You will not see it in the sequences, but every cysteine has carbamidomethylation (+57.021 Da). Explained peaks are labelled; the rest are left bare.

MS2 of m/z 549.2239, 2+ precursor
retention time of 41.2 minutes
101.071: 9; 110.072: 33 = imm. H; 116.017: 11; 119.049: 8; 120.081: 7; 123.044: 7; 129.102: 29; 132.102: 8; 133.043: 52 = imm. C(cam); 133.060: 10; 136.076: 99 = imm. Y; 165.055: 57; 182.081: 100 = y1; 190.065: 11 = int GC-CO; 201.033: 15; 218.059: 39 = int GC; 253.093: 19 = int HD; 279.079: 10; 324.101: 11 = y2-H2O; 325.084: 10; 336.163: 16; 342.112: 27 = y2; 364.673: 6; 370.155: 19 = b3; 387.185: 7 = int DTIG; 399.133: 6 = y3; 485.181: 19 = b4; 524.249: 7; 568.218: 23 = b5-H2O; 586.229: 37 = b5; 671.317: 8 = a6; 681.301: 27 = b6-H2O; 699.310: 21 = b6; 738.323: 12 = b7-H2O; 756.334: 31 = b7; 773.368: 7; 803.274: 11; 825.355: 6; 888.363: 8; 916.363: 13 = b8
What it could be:
* TMHDTIGCY (prob. 0.99)
Elemental formula: C45H68N12O16S2
Precursor mass error: +1.3 ppm
Explained intensity: 72%
Backbone bonds with an ion: 6 of 8
Neutral mass: 1096.433 Da
Stretches of unproven order: T1-H3

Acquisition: The analysed material came from Homo sapiens. Experimental condition: material: prefrontal cortex, sarkosyl-insoluble filament extract; clinical group: FTLD-TDP type C; extract: sarkosyl-insoluble, chymotrypsin digest; fraction: 1. The protease used was chymotrypsin. Note that the data were acquired on Q Exactive Plus with HCD fragmentation.